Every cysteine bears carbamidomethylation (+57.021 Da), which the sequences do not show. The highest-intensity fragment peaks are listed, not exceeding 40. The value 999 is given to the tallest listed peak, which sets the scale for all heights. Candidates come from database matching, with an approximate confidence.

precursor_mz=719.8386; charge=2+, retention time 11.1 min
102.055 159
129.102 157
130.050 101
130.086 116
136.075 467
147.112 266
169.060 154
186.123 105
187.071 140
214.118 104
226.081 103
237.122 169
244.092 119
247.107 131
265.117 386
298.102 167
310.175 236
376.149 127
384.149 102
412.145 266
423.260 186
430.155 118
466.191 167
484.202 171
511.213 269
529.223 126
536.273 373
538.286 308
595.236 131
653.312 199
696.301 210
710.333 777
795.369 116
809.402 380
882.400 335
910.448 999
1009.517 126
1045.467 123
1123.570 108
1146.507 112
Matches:
* EGENVTVGN[+0.9840]DLYK (99%)
Precursor mass error: +0.2 ppm
Intensity explained: 68%
Bonds covered: 10 of 12
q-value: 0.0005
Protein match: Dihydrolipoyllysine-residue succinyltransferase component of 2-oxoglutarate dehydrogenase complex, mitochondrial (odhB, Q869Y7)
Residues: 134-146
Organism: Dictyostelium discoideum
Precursor neutral mass: 1437.663 Da
Order not shown by the fragments: E1-G2, E3-N4
Peak labels: {"y1 +K": 147.112, "y2 +Y": 310.175, "y3 +L": 423.260, "y4 +D": 538.286, "y5 +N[+0.9840]": 653.312, "y6 +G": 710.333, "y7 +V": 809.402, "y8 +T": 910.448, "y9 +V": 1009.517, "b2 +EG": 187.071, "b4 +EN": 430.155, "b5 +V": 529.223, "y1-H2O": 129.102, "y1-NH3": 130.086, "b2-H2O": 169.060, "b3-H2O": 298.102, "b4-H2O": 412.145, "b5-H2O": 511.213, "a1": 102.055, "internal-NV-CO": 186.123, "internal-NV": 214.118, "internal-EN-H2O": 226.081, "internal-EN": 244.092, "Y immonium": 136.075}

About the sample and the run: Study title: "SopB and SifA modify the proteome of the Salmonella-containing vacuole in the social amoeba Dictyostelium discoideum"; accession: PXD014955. Species in the dataset: Dictyostelium discoideum and Salmonella enterica subsp. enterica serovar Typhimurium str. 14028S. Sample details: fraction: gel slice 6. Proteins were subjected to digestion with trypsin. Recorded with HCD fragmentation (instrument: Q Exactive).